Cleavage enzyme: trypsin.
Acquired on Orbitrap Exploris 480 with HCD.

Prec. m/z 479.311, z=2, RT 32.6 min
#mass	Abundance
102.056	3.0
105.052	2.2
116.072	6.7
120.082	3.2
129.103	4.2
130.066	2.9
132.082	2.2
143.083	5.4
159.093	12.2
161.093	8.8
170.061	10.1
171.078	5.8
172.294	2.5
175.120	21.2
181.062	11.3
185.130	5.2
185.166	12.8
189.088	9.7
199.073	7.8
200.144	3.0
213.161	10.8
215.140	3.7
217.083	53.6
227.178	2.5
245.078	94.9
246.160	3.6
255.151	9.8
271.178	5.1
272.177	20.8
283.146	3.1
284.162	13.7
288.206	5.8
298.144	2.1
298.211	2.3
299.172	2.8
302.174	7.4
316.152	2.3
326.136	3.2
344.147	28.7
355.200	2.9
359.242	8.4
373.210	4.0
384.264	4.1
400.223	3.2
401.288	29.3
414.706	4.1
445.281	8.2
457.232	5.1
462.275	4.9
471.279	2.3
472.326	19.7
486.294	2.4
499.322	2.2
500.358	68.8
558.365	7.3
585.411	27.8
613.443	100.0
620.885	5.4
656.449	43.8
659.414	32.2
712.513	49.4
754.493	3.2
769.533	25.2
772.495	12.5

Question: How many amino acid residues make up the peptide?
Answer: The peptide is 9 residues long.

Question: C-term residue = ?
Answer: Arginine (R)

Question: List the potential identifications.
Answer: STLALILAR (confidence 99%)

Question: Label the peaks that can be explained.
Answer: [(161.093, "a2"), (171.078, "b2-H2O"), (175.120, "y1"), (189.088, "b2"), (246.160, "y2"), (284.162, "b3-H2O"), (298.211, "int. LAL"), (302.174, "b3"), (355.200, "b4-H2O"), (359.242, "y3"), (373.210, "b4"), (472.326, "y4"), (486.294, "b5"), (585.411, "y5"), (656.449, "y6"), (769.533, "y7")]
Likely also present: DEVLVILR/2 at m/z 478.80, with b2 245.078, y2 288.206, b3 344.147, y3 401.288, b4 457.232, y4 500.358, y5 613.443, y6 712.513